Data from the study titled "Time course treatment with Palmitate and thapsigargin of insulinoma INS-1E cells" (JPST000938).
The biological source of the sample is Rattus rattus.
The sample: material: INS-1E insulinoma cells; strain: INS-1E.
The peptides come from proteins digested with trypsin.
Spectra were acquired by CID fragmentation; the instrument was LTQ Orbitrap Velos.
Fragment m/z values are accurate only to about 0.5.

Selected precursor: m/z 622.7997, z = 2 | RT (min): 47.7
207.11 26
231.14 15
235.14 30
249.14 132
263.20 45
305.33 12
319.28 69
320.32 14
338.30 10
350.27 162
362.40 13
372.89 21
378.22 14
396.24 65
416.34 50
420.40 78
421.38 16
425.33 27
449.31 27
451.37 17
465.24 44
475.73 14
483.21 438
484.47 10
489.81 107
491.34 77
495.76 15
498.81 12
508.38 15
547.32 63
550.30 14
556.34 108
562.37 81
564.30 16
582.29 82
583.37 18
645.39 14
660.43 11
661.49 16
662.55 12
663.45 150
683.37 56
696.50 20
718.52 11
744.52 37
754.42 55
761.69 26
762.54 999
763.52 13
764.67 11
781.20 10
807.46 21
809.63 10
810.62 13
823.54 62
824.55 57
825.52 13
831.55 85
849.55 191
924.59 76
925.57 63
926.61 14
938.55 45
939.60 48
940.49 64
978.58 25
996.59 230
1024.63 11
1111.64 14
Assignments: y2 (249.14); y3 (396.24); y4-H2O (465.24); y4 (483.21); b2 (491.34); b3 (562.37); y5 (582.29); y5 M+1 (583.37); b4 (663.45); y6 (683.37); b5-H2O (744.52); y7 (754.42); b5 (762.54); b5 M+1 (763.52); b6-H2O (831.55); b6 (849.55); b7-H2O (978.58); b7 (996.59)
Interpretation: [+304.2054]-GEATVSFDD
Estimated confidence: 0.99
Mods: an iTRAQ 8-plex tag on the N-terminus
Explained intensity: 63%
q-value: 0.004
Cleavage: one end was not made by the enzyme